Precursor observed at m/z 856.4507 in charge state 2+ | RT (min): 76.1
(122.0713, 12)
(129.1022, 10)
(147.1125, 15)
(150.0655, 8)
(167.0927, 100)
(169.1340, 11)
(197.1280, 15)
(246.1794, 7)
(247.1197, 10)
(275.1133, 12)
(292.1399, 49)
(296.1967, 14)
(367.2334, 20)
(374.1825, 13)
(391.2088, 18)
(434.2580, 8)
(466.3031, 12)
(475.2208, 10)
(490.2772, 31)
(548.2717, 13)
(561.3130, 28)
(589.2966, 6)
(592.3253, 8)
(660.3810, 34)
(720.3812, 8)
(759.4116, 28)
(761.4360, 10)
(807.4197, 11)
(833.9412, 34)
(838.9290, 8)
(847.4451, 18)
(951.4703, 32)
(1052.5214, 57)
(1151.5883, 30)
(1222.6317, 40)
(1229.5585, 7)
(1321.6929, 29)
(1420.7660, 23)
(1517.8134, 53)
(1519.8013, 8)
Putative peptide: H(cam)PVVAVTGSSGAGTSTVK
Conf.: 60%
Runners-up: (cam)-HPVVAVTGSSGAGTSTVK 30%
Precursor neutral mass: 1710.887 Da
Interpreted peaks, assuming the first:
129.1022 → y1-H2O
147.1125 → y1
167.0927 → a1
169.1340 → internal-PV-CO
197.1280 → internal-PV
246.1794 → y2
292.1399 → b2
296.1967 → internal-PVV
367.2334 → internal-PVVA
391.2088 → b3
434.2580 → y4
466.3031 → internal-PVVAV
490.2772 → b4
561.3130 → b5
589.2966 → b13(2+)
592.3253 → y6
660.3810 → b6
720.3812 → y8
759.4116 → y17(2+)
761.4360 → b7
807.4197 → y9
847.4451 → precursor-H2O(2+)
951.4703 → y11
1052.5214 → y12
1151.5883 → y13
1222.6317 → y14
1321.6929 → y15
1420.7660 → y16
1517.8134 → y17

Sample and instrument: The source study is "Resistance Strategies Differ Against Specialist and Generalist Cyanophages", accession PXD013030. Conditions of this sample: organism: Synechococcus; treatment: cyanophage infection. Digestion: trypsin. The mass spectrometer used was Q Exactive, with HCD as the fragmentation method.